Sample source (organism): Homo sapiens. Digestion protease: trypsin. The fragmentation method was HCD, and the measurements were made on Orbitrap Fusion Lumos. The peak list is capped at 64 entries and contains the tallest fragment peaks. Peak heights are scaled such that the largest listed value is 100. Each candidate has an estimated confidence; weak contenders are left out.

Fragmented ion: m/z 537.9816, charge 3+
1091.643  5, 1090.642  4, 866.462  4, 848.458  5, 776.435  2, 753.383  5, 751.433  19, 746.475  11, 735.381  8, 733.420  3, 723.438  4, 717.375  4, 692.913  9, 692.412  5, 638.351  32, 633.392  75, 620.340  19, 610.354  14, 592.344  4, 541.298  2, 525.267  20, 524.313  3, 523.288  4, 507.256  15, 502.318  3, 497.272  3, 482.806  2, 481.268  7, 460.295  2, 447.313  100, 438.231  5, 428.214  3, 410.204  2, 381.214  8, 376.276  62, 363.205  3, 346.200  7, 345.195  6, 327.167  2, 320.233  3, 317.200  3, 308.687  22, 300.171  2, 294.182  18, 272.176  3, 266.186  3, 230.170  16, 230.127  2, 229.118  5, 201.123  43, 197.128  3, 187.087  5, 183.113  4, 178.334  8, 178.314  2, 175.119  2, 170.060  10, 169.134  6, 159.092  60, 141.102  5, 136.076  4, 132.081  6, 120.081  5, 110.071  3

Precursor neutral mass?
Taking the proton mass 1.00728 off the m/z and then multiplying by 3 gives 1610.923 Da.

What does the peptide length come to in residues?
Number of residues: 13.

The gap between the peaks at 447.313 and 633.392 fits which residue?
Observed 186.079, residue mass 186.079, matched to tryptophan (W).

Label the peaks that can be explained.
{"376.276": "y1 +K(+229.16)", "447.313": "y2 +A", "633.392": "y3 +W", "317.200": "y3^2", "746.475": "y4 +I", "1090.642": "y8", "692.412": "y11^2 +PPV", "229.118": "b2 +DL", "753.383": "b8", "866.462": "b9 +I", "308.687": "y3-NH3^2", "848.458": "b9-H2O", "201.123": "a2", "169.134": "int(PV-CO)", "197.128": "int(PV)", "272.176": "int(IW-CO)", "294.182": "int(PPV)", "300.171": "int(IW)", "381.214": "int(PPVS)", "428.214": "int(PVSGS)", "525.267": "int(PPVSGS)", "541.298": "int(PVSGSI)", "159.092": "imm W", "230.170": "cleaved tag", "1091.643": "y8 isotope"}

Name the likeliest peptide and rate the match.
DLPPVSGSIIWAK(+229.16)
Est. probability: 0.99